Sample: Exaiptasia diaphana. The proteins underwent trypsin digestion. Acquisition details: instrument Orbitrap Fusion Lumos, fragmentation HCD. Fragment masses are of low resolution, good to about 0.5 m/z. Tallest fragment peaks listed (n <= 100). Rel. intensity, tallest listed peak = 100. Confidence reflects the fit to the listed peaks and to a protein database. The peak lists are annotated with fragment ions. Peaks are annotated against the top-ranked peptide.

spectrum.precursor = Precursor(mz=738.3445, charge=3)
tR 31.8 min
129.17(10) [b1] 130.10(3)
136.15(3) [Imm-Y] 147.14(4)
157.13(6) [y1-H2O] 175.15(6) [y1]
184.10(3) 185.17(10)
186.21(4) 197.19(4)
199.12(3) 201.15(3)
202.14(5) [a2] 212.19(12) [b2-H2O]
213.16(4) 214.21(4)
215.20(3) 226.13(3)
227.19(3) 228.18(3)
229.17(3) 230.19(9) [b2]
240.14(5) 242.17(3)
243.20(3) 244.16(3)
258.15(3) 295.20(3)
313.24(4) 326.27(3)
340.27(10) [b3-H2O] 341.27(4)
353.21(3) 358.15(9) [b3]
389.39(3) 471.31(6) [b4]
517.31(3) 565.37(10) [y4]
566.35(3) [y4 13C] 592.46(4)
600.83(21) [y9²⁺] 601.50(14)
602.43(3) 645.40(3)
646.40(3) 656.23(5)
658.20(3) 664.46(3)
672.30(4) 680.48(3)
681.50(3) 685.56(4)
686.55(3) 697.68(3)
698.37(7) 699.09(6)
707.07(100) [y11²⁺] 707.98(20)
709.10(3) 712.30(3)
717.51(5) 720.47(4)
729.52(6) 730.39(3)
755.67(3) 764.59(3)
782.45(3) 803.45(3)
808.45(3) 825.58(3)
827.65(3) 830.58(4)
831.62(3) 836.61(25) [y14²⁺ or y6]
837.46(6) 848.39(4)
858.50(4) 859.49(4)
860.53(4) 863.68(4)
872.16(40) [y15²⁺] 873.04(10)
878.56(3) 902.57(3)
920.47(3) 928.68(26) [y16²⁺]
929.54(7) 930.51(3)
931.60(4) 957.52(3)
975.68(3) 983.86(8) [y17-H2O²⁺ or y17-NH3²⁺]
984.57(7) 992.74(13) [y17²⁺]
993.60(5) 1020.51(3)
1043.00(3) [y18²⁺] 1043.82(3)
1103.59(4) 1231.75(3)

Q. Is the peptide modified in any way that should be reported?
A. Yes. Modification(s): carbamidomethylation on the N-terminus.

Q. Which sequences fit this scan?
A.
#1 (cam)-ATQLAGSDPDYSNRDLYNR	90%

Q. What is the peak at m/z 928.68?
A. m/z 928.68 represents y16²⁺, namely the last 16 residues (LAGSDPDYSNRDLYNR), charge 2+.

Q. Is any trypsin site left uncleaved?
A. 1 (after R14).

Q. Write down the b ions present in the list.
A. b1, b2, b3 and b4.